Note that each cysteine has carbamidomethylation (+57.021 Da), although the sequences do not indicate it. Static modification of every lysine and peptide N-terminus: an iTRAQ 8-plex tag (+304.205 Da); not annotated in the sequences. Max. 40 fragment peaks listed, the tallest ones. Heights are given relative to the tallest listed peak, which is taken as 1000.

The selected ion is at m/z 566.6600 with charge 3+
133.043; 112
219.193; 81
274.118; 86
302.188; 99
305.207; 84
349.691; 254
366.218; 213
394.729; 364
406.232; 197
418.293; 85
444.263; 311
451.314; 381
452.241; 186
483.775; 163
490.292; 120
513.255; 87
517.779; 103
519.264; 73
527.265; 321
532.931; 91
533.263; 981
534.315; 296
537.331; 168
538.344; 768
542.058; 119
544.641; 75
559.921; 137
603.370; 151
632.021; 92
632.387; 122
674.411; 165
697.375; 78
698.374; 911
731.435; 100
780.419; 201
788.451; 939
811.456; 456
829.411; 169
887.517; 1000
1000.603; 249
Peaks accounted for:
451.31  y1
538.34  y2
698.37  y3
349.69  y3 2+
811.46  y4
406.23  y4 2+
490.29  b2
603.37  b3
674.41  b4
731.44  b5
788.45  b6
887.52  b7
1000.60  b8
274.12  int LC
133.04  Imm-C(cam)
305.21  whole tag
Candidate: NALAGGVLCSK
Est. probability: 99%
Runners-up: none
Formula: C59[13C]14H128N20[15N]2O21S
Calculated mass: 1696.9755 Da
Intensity explained: 56%
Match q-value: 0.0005
Organism: Phaeodactylum tricornutum
Observed mass: 1696.958 Da

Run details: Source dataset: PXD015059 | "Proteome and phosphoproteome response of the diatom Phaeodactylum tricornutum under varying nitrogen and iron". The origin of the sample is Phaeodactylum tricornutum. Sample details: material: cells. Proteins were cut into peptides with trypsin. Instrument used: LTQ Orbitrap Velos.